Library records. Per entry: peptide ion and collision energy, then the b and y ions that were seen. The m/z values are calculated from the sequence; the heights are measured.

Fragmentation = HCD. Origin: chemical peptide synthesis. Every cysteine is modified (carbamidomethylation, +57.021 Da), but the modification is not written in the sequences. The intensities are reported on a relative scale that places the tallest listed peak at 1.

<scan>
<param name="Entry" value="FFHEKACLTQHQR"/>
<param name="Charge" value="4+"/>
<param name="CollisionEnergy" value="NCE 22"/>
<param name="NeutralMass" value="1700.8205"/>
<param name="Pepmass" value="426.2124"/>
<mass>469.9019 518.9247 295.1441 303.1775 424.2155 440.2365 175.1190 432.2030 507.2509</mass>
<I>1.00 0.30 0.07 0.07 0.07 0.07 0.03 0.03 0.03</I>
<ann>"y11^3" "y12^3" "b2" "y2" "y10^3" "y3" "y1" "b3" "y8^2"</ann>
</scan>

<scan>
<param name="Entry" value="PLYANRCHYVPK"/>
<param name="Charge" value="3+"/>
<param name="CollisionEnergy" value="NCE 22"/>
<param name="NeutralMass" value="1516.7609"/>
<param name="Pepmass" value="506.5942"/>
<mass>654.3193 637.8086 244.1656 506.7427 710.8613 588.2744 211.1441 572.7877 147.1128 374.2074 537.2691 686.3350 343.2340</mass>
<I>1.00 0.46 0.35 0.34 0.31 0.23 0.21 0.12 0.03 0.03 0.03 0.03 0.01</I>
<ann>"y10^2" "b10^2" "y2" "b8^2" "y11^2" "b9^2" "b2" "y9^2" "y1" "b3" "y8^2" "b11^2" "y3"</ann>
</scan>

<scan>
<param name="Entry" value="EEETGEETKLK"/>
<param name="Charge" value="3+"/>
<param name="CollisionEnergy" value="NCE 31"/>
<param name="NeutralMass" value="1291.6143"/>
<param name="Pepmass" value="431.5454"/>
<mass>402.7267 147.1128 453.2505 618.3821 489.3395 804.4462 260.1969 747.4247 388.2918 517.7719 259.0925 374.2160 245.1734 905.4938 309.6947</mass>
<I>1.00 0.79 0.78 0.64 0.47 0.40 0.30 0.20 0.17 0.17 0.15 0.10 0.09 0.07 0.04</I>
<ann>"y7^2" "y1" "y8^2" "y5" "y4" "y7" "y2" "y6" "y3" "y9^2" "b2" "y6^2" "y4^2" "y8" "y5^2"</ann>
</scan>

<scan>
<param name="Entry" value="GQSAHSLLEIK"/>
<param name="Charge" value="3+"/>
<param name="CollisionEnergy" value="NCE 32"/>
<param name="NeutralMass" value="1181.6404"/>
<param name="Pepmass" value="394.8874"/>
<mass>147.1128 260.1969 420.2529 702.4396 186.0873 502.3235 499.2875 389.2395 615.4076 455.7715 839.4985 563.3168 273.1194 568.2474</mass>
<I>1.00 1.00 0.45 0.43 0.33 0.30 0.18 0.14 0.14 0.07 0.07 0.03 0.02 0.01</I>
<ann>"y1" "y2" "y7^2" "y6" "b2" "y4" "y9^2" "y3" "y5" "y8^2" "y7" "y10^2" "b3" "b6"</ann>
</scan>

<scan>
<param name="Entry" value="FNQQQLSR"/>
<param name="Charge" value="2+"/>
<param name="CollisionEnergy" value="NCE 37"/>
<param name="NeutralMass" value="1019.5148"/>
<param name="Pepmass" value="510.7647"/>
<mass>759.4108 631.3522 503.2936 262.1510 375.2350 262.1186 175.1190 873.4537 390.1772 518.2358</mass>
<I>1.00 0.94 0.89 0.82 0.66 0.44 0.41 0.37 0.13 0.03</I>
<ann>"y6" "y5" "y4" "y2" "y3" "b2" "y1" "y7" "b3" "b4"</ann>
</scan>

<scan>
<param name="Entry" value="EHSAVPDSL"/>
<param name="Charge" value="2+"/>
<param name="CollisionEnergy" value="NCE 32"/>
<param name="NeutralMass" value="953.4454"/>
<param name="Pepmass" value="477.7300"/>
<mass>524.2463 425.1779 267.1088 132.1019 219.1339 413.2087 431.2137 354.1408 736.3260 110.0706 823.3581 334.1609 311.1532 621.2991</mass>
<I>1.00 0.59 0.58 0.55 0.44 0.29 0.28 0.19 0.11 0.08 0.06 0.03 0.02 0.02</I>
<ann>"b5" "b4" "b2" "y1" "y2" "y8^2" "y4" "b3" "b7" "imm. H" "b8" "y3" "b6^2" "b6"</ann>
</scan>

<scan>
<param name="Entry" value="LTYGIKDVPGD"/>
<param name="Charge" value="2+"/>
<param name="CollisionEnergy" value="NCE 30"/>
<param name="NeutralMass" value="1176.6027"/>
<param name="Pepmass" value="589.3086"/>
<mass>288.1190 890.4982 215.1390 963.4782 800.4149 791.4298 630.3093 134.0448 435.2238 482.2427 743.3934 1064.5259 548.3079 387.1874 191.0663 396.2185</mass>
<I>1.00 0.38 0.28 0.26 0.18 0.15 0.09 0.06 0.06 0.05 0.05 0.05 0.03 0.02 0.01 0.01</I>
<ann>"y3" "b8" "b2" "y9" "y8" "b7" "y6" "y1" "b4" "y9^2" "y7" "y10" "b5" "y4" "y2" "b7^2"</ann>
</scan>

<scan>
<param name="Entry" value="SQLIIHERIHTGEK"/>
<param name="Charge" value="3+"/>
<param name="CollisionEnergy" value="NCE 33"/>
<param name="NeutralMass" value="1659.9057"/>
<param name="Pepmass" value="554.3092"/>
<mass>553.7887 723.4148 216.0979 666.8727 610.3307 147.1128 329.1819 434.2245 333.1768 571.2834 969.5112 1106.5702 840.4686 485.2592 787.4441 821.4516 1219.6542</mass>
<I>1.00 0.65 0.45 0.42 0.40 0.17 0.13 0.11 0.05 0.05 0.05 0.05 0.04 0.03 0.02 0.02 0.02</I>
<ann>"y9^2" "y12^2" "b2" "y11^2" "y10^2" "y1" "b3" "y4" "y3" "y5" "y8" "y9" "y7" "y8^2" "y13^2" "b7" "y10"</ann>
</scan>

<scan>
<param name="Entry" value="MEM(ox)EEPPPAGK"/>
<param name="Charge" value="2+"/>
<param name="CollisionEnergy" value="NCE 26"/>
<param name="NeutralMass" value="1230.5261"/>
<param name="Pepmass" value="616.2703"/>
<mass>566.3297 486.2288 666.2109 824.4149 971.4503 261.0904 408.1258 469.2769 695.3723 537.1683 372.2242 550.7501 204.1343 860.3165 1100.4928 275.1714 763.2637 1028.4064 147.1128</mass>
<I>1.00 0.26 0.20 0.17 0.17 0.13 0.12 0.11 0.11 0.10 0.09 0.07 0.06 0.04 0.04 0.03 0.03 0.02 0.01</I>
<ann>"y6" "y9^2" "b5" "y8" "y9" "b2" "b3" "y5" "y7" "b4" "y4" "y10^2" "y2" "b7" "y10" "y3" "b6" "b9" "y1"</ann>
</scan>

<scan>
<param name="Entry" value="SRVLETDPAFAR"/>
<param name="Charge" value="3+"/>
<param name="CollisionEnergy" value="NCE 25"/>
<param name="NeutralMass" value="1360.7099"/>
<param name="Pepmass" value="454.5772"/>
<mass>281.1608 561.3143 801.4101 585.3355 393.2245 464.2616 456.2929 686.3832 676.3413 246.1561 293.1714 338.6743 343.2088 401.2087 175.1190 244.1404 343.6952 449.7351 777.3890</mass>
<I>1.00 0.87 0.53 0.32 0.29 0.26 0.19 0.09 0.05 0.04 0.04 0.04 0.04 0.04 0.03 0.03 0.03 0.03 0.02</I>
<ann>"y5^2" "y5" "b7" "b5" "y3" "y4" "b4" "b6" "y6" "y2" "b5^2" "y6^2" "b3" "b7^2" "y1" "b2" "b6^2" "b8^2" "y7"</ann>
</scan>

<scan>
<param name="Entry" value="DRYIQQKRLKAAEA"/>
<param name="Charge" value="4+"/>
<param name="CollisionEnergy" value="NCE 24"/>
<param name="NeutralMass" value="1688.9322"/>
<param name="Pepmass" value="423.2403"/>
<mass>534.3021 491.2879 401.2315 435.1987 571.8356 507.8064 548.2827</mass>
<I>1.00 0.19 0.10 0.10 0.10 0.05 0.05</I>
<ann>"b13^3" "b12^3" "b9^3" "b3" "y10^2" "y9^2" "b4"</ann>
</scan>

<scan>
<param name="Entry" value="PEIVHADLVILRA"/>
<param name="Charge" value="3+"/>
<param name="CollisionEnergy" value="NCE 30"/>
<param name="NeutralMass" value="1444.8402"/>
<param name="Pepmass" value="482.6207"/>
<mass>381.6927 472.3242 571.3926 504.3035 288.6606 799.5036 870.5407 684.4767 674.9010 359.2401 438.2347 227.1026 340.1867 762.3781 439.2551 875.4622 1007.5997 324.1792 610.3797 553.8376 576.3140</mass>
<I>1.00 0.76 0.56 0.53 0.51 0.42 0.36 0.35 0.33 0.25 0.23 0.21 0.16 0.15 0.14 0.13 0.13 0.10 0.10 0.08 0.08</I>
<ann>"b7^2" "y4" "y5" "y9^2" "b5^2" "y7" "y8" "y6" "y12^2" "y3" "b8^2" "b2" "b3" "b7" "b4" "b8" "y9" "b6^2" "y11^2" "y10^2" "b5"</ann>
</scan>